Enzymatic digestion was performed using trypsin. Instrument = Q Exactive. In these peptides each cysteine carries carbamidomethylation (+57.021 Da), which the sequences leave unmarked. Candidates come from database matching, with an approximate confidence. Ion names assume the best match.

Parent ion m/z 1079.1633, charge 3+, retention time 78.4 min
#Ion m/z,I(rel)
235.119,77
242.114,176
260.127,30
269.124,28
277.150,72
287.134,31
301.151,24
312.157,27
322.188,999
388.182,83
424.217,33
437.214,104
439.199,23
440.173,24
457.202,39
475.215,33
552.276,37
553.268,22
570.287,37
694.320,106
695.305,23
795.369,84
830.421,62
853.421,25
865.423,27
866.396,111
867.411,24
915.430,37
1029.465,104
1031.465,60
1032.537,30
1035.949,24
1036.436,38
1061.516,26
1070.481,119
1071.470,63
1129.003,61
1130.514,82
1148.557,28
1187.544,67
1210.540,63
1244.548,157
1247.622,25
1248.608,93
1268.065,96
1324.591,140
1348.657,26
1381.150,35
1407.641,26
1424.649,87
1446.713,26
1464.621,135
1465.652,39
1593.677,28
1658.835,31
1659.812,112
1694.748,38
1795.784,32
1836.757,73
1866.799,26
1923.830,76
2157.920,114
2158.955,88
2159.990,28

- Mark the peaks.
  322.188: y2+ +FR, 437.214: y3+ +N[+0.9840], 694.320: y5+ +QE, 795.369: y6+ +T, 866.396: y7+ +A, 1029.465: y8+ +Y, 1130.514: y9+ +T, 1187.544: y10+ +G, 1244.548: y11+ +G, 1407.641: y12+ +Y, 1464.621: y13+ +G, 1593.677: y14+ +E, 1694.748: y15+ +T, 1795.784: y16+ +T, 1866.799: y17+ +A, 1923.830: y18+ +G, 2157.920: y20+ +PH, 1129.003: y21++ +V, 1210.540: y22++ +Y, 1268.065: y23++ +D, 1324.591: y24++ +L, 1381.150: y25++ +L, 1424.649: y26++ +S, 260.127: b3+ +STA, 388.182: b4+ +Q, 475.215: b5+ +S, 695.305: y12-H2O++, 1070.481: y20-H2O++, 242.114: b3-H2O+, 457.202: b5-H2O+, 570.287: b6-H2O+, 1061.516: b10-NH3+, 235.119: internal PH, 269.124: internal AQS-H2O, 287.134: internal AQS, 301.151: internal TAQ

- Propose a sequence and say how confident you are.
  STAQSLLDYVPHGATTEGYGGTYATQEN[+0.9840]FR, 0.99

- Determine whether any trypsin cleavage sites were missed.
  Zero.

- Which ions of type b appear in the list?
  b3, b4 and b5.

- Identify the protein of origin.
  D-lysine 5,6-aminomutase, alpha subunit (kamD, Q1D462), residues 185 to 214.